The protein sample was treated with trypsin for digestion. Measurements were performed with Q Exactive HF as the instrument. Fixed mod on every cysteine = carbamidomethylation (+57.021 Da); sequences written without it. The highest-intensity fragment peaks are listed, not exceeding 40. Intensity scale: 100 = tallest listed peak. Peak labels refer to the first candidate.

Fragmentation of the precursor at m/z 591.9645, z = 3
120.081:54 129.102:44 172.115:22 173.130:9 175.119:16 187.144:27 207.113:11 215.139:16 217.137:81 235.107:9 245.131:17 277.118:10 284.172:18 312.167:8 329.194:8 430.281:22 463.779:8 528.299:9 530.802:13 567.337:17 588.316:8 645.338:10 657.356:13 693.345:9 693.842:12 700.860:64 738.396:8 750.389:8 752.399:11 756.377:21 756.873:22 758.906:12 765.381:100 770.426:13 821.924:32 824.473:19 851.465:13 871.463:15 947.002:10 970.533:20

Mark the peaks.
m/z 765.381: y13++
m/z 217.137: a2+
m/z 700.860: y12++
m/z 821.924: y14++
m/z 187.144: internal-IT-CO
m/z 756.873: y13-NH3++
m/z 756.377: y13-H2O++
m/z 245.131: b2+
m/z 215.139: internal-IT
m/z 175.119: y1+
m/z 207.113: y4-NH3++
m/z 528.299: y9++
m/z 329.194: y3+
m/z 312.167: y3-NH3+
m/z 463.779: y8++

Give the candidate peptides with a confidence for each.
MLESEEERLNITPGR (confidence 0.99)